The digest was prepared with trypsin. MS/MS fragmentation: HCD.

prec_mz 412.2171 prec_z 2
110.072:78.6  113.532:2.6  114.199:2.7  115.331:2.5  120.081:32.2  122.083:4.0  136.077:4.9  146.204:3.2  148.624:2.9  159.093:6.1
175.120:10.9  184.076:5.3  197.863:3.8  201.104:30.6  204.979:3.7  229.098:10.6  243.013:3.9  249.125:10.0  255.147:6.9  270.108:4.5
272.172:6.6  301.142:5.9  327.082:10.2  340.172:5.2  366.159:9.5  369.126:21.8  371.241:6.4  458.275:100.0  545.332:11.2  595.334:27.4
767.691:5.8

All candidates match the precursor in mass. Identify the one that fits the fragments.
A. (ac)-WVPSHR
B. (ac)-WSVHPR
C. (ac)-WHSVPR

(ac)-WHSVPR (C). Counting the matched b and y ions gives 3 for A, 4 for B and 7 for C.

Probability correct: 99%
Matched peaks: 175.120 = y1, 272.172 = y2, 371.241 = y3, 458.275 = y4, 595.334 = y5, 229.098 = b1, 366.159 = b2, 255.147 = y2-NH3, 201.104 = a1, 110.072 = imm H, 159.093 = imm W